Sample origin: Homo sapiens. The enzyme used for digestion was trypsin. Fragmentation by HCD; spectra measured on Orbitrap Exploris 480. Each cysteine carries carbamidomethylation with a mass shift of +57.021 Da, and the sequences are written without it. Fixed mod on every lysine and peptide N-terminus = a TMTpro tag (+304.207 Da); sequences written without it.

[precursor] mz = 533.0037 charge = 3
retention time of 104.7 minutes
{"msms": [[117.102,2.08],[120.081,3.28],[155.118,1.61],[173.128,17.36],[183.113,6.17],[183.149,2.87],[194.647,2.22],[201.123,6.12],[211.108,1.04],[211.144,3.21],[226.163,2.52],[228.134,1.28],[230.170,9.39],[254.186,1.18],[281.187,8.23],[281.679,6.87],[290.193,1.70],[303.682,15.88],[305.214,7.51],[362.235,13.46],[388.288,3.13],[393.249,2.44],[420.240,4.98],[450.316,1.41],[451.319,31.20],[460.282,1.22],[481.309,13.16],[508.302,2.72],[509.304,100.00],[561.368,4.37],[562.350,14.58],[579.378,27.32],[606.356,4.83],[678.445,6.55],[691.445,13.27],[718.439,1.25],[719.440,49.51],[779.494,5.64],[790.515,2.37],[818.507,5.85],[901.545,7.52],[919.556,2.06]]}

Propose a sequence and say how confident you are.
- GFPLVTVQK - 99%

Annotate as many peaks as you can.
imm. F = 120.081; int VT-CO = 173.128; int VT-H2O = 183.113; int PL-CO = 183.149; int VT = 201.123; int PL = 211.144; y1^2 = 226.163; int VQ = 228.134; y2-NH3^2 = 281.679; y2^2 = 290.193; cleaved tag = 305.214; b1 = 362.235; y1 = 451.319; a2 = 481.309; b2 = 509.304; y2-H2O = 561.368; y2-NH3 = 562.350; y2 = 579.378; b3 = 606.356; y3 = 678.445; a4 = 691.445; b4 = 719.440; y4 = 779.494; a5 = 790.515; b5 = 818.507; b6-H2O = 901.545; b6 = 919.556

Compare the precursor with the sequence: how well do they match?
The error is -0.2 ppm, given a calculated m/z of 533.0038.

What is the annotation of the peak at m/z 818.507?
You are looking at b5 at m/z 818.507, which corresponds to the first 5 residues (GFPLV), charge 1+.

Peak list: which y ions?
y1, y2, y3 and y4.